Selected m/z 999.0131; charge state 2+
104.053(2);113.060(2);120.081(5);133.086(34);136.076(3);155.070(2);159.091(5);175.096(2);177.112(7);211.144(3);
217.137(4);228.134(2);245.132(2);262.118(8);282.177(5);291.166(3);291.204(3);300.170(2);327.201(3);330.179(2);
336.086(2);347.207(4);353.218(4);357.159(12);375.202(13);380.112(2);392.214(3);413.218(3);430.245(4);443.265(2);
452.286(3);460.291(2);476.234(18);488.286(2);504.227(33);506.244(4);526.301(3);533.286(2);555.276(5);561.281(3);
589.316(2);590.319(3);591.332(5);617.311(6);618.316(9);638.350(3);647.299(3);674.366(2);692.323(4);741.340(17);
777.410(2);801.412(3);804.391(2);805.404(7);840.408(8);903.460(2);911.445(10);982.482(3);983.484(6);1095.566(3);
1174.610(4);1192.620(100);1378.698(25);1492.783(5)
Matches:
1. MLGGFLWPLAAVGEYTSGK | 99%
Precursor error: -0.6 ppm
Protein match: Photosystem I reaction center subunit III (psaF, P29256)
Location: 134-152
Organism: Synechocystis sp.
Order not fixed by the main ion series: M1-L2, G3-F5, G13-E14, S17-K19
Ion assignments:
* 1192.620 = y12
* 1378.698 = y13
* 741.340 = y7
* 375.202 = int LGGF
* 911.445 = y9
* 840.408 = y8
* 262.118 = int GGF
* 805.404 = b7
* 120.081 = immonium F
* 159.091 = immonium W
* 555.276 = y5
* 353.218 = int PLAA
* 506.244 = b5
* 217.137 = a2
* 1174.610 = y12-H2O
* 1095.566 = y11
* 452.286 = int PLAAV
* 211.144 = int PL
* 136.076 = immonium Y
* 982.482 = y10
* 392.214 = y4
* 291.166 = y3
* 300.170 = int LW
* 777.410 = a7
* 104.053 = immonium M
* 245.132 = b2
* 228.134 = int LGG

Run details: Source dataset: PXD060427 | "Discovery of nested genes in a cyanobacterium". Sample: Synechocystis sp. PCC 6803. Experimental condition: strain: PCC 6803 wild type; material: cells; genotype: wild type carrying rhamnose-inducible FLAG-tagged protein plasmid; medium: CD medium, high-density cultivation; time: 24 h after rhamnose induction; extract: anti-FLAG co-immunoprecipitation eluate. Proteins were subjected to digestion with trypsin. Measured on Q Exactive HF. Processing: isotope clusters collapsed and converted to charge 1; other peaks left as measured.